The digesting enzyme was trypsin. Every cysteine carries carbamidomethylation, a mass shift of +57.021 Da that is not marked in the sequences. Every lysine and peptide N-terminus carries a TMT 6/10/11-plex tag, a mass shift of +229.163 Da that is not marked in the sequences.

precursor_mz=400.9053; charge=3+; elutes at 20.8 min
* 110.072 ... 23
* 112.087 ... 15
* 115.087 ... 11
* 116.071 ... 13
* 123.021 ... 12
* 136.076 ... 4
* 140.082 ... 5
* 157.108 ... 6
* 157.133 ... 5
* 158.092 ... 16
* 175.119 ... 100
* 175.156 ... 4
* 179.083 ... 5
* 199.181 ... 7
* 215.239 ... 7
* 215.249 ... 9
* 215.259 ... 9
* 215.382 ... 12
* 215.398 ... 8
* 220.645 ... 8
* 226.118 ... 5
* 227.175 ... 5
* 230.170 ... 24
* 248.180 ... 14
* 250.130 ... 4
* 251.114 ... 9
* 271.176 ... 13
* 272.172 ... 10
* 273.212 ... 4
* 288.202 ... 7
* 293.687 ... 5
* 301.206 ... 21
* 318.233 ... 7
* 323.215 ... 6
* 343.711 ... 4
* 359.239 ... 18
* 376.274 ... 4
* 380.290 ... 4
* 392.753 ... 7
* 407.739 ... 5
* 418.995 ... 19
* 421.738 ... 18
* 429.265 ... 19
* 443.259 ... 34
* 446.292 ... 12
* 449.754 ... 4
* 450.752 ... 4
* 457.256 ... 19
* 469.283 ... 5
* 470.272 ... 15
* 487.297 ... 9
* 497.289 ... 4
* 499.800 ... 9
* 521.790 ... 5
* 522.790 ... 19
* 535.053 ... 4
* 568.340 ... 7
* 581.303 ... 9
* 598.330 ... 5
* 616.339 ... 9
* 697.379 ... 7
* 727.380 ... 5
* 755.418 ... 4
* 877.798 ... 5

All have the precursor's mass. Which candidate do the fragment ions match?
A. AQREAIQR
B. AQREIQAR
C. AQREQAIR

C, AQREQAIR. Number of matched b and y ions: 6 for A, 6 for B and 10 for C.

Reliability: firm
Peak annotations: imm. R-NH3 112.087, y1-H2O 157.108, y1-NH3 158.092, y1 175.119, tag ion 230.170, y2-NH3 271.176, a1 273.212, y2 288.202, b1 301.206, y3 359.239, b5^2+ 421.738, b2 429.265, y7^2+ 450.752, b6^2+ 457.256, y4-NH3 470.272, y4 487.297, b3-NH3 568.340, y5-H2O 598.330, y5 616.339, b4-NH3 697.379, y6-NH3 755.418